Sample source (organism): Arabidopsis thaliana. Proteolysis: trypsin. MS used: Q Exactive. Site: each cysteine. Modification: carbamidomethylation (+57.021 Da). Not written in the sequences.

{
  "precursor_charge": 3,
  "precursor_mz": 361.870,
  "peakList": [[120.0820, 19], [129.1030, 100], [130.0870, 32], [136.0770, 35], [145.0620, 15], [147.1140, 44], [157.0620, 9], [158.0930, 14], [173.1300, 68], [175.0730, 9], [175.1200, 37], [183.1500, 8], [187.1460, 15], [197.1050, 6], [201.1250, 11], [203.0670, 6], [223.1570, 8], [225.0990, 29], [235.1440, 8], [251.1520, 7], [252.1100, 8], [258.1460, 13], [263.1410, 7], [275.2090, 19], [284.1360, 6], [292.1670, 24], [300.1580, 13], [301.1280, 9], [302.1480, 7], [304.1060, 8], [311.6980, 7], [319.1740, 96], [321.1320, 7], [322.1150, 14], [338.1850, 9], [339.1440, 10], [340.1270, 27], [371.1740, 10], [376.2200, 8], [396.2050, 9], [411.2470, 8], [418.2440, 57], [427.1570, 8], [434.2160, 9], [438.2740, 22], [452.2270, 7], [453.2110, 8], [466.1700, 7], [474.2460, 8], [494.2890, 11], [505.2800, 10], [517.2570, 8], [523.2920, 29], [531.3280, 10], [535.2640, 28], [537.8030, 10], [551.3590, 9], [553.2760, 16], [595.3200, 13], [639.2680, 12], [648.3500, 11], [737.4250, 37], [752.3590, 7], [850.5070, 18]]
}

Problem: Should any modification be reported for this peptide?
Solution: Modifications to report: none.

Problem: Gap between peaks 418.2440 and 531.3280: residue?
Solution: Measured gap 113.0840 versus residue mass 113.0841: a match to leucine or isoleucine (L/I).

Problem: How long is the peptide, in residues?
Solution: The peptide is 11 residues long.

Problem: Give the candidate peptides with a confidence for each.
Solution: GGHSITLVGSR (confidence 99%)

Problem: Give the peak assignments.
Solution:
- 319.1740: y3
- 418.2440: y4
- 175.1200: y1
- 535.2640: b6-H2O
- 553.2760: b6
- 158.0930: y1-NH3
- 648.3500: b7-H2O
- 505.2800: y10-NH3²⁺
- 339.1440: b4
- 531.3280: y5
- 434.2160: b5-H2O
- 338.1850: int(HSI)
- 252.1100: b3
- 302.1480: y3-NH3
- 321.1320: b4-H2O
- 452.2270: b5

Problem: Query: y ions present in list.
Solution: y1, y3, y4 and y5.

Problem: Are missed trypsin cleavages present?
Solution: No, none.

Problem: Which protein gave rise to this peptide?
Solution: At5g04420 (T32M21_20, Q9LZ83), residues 154 to 164; number of other genes with the same peptide: 2.

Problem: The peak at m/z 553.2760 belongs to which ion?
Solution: The peak at m/z 553.2760 is assigned to b6, which represents the first 6 residues (GGHSIT), charge 1+.